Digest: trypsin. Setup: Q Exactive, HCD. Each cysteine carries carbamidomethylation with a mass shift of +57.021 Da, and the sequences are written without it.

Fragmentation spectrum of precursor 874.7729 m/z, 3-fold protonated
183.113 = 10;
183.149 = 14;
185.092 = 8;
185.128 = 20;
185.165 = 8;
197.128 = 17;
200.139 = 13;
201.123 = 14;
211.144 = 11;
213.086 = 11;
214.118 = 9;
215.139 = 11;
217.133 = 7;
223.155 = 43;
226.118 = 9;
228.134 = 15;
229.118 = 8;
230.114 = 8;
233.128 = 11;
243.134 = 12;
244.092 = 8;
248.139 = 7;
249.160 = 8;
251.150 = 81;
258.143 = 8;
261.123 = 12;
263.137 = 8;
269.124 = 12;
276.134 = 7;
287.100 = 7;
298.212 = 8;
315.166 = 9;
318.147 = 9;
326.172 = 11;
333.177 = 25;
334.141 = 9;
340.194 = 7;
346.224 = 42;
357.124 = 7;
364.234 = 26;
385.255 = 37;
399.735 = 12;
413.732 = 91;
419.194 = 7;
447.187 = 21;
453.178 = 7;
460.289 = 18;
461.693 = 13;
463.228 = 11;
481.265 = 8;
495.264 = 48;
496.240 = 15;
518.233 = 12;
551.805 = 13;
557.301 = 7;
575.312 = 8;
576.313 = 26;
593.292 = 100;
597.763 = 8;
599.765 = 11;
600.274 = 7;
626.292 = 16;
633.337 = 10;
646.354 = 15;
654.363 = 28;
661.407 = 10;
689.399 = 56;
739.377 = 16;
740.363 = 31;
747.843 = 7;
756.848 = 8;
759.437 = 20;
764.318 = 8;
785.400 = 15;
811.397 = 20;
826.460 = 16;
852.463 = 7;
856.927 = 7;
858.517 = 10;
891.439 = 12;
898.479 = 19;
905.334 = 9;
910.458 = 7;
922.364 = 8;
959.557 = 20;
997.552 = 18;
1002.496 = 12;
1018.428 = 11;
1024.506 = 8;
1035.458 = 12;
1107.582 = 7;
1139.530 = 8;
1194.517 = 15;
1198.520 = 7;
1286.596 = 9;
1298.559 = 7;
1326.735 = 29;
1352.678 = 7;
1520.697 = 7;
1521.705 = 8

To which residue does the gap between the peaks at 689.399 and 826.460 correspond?
The spacing comes out at 137.061. That corresponds to histidine (H), residue mass 137.059.

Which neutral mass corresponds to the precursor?
Result 2621.297 Da; calc: (m/z − 1.00728) × 3.

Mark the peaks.
  183.149 internal-LP-CO
  185.092 internal-PD-CO
  201.123 internal-DL-CO
  211.144 internal-LP
  213.086 internal-PD
  214.118 internal-NV
  223.155 a2
  229.118 internal-DL
  233.128 internal-PY-CO
  251.150 b2
  258.143 y2-H2O
  261.123 internal-PY
  315.166 y3-H2O
  318.147 internal-PYG
  326.172 internal-LPD
  333.177 y3
  334.141 internal-AFD
  346.224 b3-H2O
  364.234 b3
  413.732 b7 2+
  447.187 internal-PYGE
  463.228 internal-PDLH
  495.264 b8 2+
  496.240 y4
  551.805 b9 2+
  576.313 b5
  593.292 y5
  626.292 internal-PDLHY
  633.337 b10 2+
  661.407 a6
  689.399 b6
  739.377 internal-PDLHYI
  740.363 y6
  811.397 y7
  826.460 b7
  856.927 b14 2+
  910.458 y8
  1024.506 y9
  1139.530 y10
  1286.596 y11
  1520.697 y13
  1521.705 y13 M+1

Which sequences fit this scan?
- HLLPDLHYIYAFDNVAFPYGEK [99%]

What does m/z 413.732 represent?
You are looking at b7 2+ at m/z 413.732, which corresponds to the first 7 residues (HLLPDLH), charge 2+.

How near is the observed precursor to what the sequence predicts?
Error +0.5 ppm vs. calculated m/z 874.7724.

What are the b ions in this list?
b2, b3, b5, b6, b7, b8, b9, b10 and b14.

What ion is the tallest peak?
m/z: 593.292 | Ion: y5 | Description: the last 5 residues (PYGEK), charge 1+